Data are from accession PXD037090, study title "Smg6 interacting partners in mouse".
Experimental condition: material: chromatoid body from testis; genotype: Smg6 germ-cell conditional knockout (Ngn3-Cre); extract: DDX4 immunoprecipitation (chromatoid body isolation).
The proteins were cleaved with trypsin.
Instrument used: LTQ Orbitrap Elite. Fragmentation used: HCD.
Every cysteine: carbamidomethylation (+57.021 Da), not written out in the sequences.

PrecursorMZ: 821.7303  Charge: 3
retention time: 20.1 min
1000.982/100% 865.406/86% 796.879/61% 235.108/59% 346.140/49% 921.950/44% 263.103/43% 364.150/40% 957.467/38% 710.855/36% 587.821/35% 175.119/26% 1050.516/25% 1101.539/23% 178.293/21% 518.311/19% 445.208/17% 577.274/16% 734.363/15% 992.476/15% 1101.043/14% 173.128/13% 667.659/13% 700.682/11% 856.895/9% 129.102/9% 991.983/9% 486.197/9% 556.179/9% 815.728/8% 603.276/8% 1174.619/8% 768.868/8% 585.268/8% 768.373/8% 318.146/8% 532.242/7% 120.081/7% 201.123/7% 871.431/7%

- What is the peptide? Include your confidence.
  DFTVSALHGDMDQKERDVIMR, probability 99%

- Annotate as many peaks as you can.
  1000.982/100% [y17(2+)] 865.406/86% [y14(2+)] 796.879/61% [y13(2+)] 235.108/59% [a2] 346.140/49% [b3-H2O] 921.950/44% [y15(2+)] 263.103/43% [b2] 364.150/40% [b3] 957.467/38% [y16(2+)] 710.855/36% [y11(2+)] 587.821/35% [y9(2+)] 175.119/26% [y1] 1050.516/25% [y18(2+)] 1101.539/23% [y19(2+) M+1] 178.293/21% [?] 518.311/19% [y4] 445.208/17% [b4-H2O] 577.274/16% [?] 734.363/15% [y19(3+)] 992.476/15% [y17-NH3(2+)] 1101.043/14% [y19(2+)] 173.128/13% [internal-TV-CO] 667.659/13% [?] 700.682/11% [y18(3+)] 856.895/9% [y14-NH3(2+)] 129.102/9% [?] 991.983/9% [y17-H2O(2+)] 486.197/9% [?] 556.179/9% [?] 815.728/8% [precursor-H2O(3+)] 603.276/8% [b6-H2O] 1174.619/8% [?] 768.868/8% [y12(2+) M+1] 585.268/8% [?] 768.373/8% [y12(2+)] 318.146/8% [?] 532.242/7% [b5-H2O] 120.081/7% [imm F] 201.123/7% [internal-TV] 871.431/7% [b8]